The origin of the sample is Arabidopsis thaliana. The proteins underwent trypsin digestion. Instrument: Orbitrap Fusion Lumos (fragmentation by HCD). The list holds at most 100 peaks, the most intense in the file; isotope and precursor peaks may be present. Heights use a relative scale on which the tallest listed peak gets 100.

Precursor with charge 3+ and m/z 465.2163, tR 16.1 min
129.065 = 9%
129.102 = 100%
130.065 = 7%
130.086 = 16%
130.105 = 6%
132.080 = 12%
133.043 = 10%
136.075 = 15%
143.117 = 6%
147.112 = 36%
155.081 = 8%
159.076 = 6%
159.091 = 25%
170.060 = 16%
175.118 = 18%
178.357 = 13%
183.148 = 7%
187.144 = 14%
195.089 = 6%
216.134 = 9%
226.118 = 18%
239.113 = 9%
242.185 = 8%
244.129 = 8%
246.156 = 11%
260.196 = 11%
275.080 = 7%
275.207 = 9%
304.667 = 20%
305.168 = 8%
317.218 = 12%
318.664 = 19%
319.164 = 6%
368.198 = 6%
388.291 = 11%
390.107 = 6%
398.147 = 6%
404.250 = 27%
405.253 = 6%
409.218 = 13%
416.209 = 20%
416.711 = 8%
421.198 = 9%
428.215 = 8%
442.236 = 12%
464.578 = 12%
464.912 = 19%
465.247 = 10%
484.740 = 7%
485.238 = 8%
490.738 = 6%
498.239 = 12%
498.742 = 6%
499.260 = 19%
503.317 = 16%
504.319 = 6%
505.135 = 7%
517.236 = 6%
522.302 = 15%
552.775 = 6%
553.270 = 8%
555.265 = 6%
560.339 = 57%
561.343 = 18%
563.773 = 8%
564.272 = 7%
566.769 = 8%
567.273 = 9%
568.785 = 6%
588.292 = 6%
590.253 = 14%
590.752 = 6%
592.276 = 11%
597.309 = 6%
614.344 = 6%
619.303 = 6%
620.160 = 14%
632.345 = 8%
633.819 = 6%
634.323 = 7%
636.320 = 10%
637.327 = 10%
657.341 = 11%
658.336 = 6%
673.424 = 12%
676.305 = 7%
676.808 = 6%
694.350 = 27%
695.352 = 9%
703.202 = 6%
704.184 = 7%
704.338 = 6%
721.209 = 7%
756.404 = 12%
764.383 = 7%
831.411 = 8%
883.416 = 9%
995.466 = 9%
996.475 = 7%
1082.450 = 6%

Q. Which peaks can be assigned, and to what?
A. 129.102 y1-H2O, 130.086 y1-NH3, 130.105 y1-H2O M+1, 133.043 a1, 147.112 y1, 275.080 b2, 275.207 y2, 388.291 y3, 390.107 b3, 503.317 y4, 504.319 y4 M+1, 505.135 b4, 560.339 y5, 561.343 y5 M+1, 620.160 b5, 673.424 y6, 703.202 b6-H2O, 704.184 b6-NH3, 721.209 b6

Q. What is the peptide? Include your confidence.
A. C[+57.0215]NDDDTIGDLKK
ID confidence: high
Further peaks fit a co-eluting peptide: RGLDGHVMEHLK/3 at m/z 464.58, with 260.196 y2, 442.236 b4, 499.260 b5, 636.320 b6, 657.341 y5, 756.404 y6, 995.466 b9